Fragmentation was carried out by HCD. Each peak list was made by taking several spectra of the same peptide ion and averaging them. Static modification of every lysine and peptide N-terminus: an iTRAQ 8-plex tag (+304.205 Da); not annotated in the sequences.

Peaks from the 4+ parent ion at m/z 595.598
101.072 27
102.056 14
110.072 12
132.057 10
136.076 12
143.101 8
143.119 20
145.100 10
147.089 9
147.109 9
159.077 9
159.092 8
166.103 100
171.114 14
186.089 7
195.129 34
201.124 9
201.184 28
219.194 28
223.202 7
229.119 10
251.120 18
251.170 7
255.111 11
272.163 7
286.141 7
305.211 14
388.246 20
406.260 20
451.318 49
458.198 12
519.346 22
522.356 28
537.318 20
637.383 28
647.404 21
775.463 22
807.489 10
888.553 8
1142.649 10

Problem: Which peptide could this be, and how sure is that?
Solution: TLQQLNASIAVEGLDAK (prob. 99%)

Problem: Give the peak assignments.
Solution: 451.318 [y1+], 522.356 [y2+], 637.383 [y3+], 807.489 [y5+], 406.260 [b1+], 519.346 [b2+], 647.404 [b3+], 775.463 [b4+], 888.553 [b5+], 1142.649 [b8-H2O+], 272.163 [internal-ASI], 286.141 [internal-VEG], 101.072 [Imm-Q], 102.056 [Imm-E], 305.211 [cleaved tag]